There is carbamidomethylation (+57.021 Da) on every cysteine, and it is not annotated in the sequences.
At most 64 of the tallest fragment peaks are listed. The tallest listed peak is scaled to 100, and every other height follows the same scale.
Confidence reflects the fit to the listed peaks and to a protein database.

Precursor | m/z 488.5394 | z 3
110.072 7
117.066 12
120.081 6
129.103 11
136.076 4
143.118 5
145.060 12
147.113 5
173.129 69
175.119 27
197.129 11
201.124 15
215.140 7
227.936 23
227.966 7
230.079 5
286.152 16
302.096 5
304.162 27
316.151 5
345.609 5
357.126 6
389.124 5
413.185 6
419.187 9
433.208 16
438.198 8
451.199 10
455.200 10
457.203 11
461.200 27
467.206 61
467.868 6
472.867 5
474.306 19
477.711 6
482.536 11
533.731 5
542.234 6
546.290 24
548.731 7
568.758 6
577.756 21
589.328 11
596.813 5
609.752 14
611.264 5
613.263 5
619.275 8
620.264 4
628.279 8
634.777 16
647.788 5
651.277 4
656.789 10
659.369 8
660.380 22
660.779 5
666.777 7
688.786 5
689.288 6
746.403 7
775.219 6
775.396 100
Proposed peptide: SGTAEM(ox)SSILEER with a calcium ion in place of two protons (+37.947 Da) (unlocalised), 0.90
Species: Heterocephalus glaber
Observed mass: 1462.596 Da
Labelled peaks:
110.072 7 ?
117.066 12 a2
120.081 6 ?
129.103 11 ?
136.076 4 ?
143.118 5 ?
145.060 12 b2
147.113 5 ?
173.129 69 ?
175.119 27 y1
197.129 11 ?
201.124 15 ?
215.140 7 ?
227.936 23 ?
227.966 7 ?
230.079 5 ?
286.152 16 y2-H2O
302.096 5 ?
304.162 27 y2
316.151 5 ?
345.609 5 ?
357.126 6 ?
389.124 5 ?
413.185 6 ?
419.187 9 ?
433.208 16 y3
438.198 8 ?
451.199 10 ?
455.200 10 ?
457.203 11 ?
461.200 27 ?
467.206 61 prec-CH4SO³⁺
467.868 6 ?
472.867 5 ?
474.306 19 ?
477.711 6 ?
482.536 11 prec-H2O³⁺
533.731 5 ?
542.234 6 ?
546.290 24 y4
548.731 7 ?
568.758 6 ?
577.756 21 y10-CH4SO²⁺
589.328 11 ?
596.813 5 ?
609.752 14 y10²⁺
611.264 5 ?
613.263 5 ?
619.275 8 ?
620.264 4 ?
628.279 8 ?
634.777 16 ?
647.788 5 ?
651.277 4 ?
656.789 10 y12-CH4SO²⁺
659.369 8 y5
660.380 22 ?
660.779 5 ?
666.777 7 ?
688.786 5 y12²⁺
689.288 6 y12²⁺ 13C
746.403 7 y6
775.219 6 ?
775.396 100 ?

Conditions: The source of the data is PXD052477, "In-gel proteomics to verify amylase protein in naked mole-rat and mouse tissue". The study covers Mus musculus and Heterocephalus glaber. Recorded for this sample: extract: in-gel tryptic digest. Protein digestion was performed with trypsin. Instrument and fragmentation method: Orbitrap Exploris 480, HCD.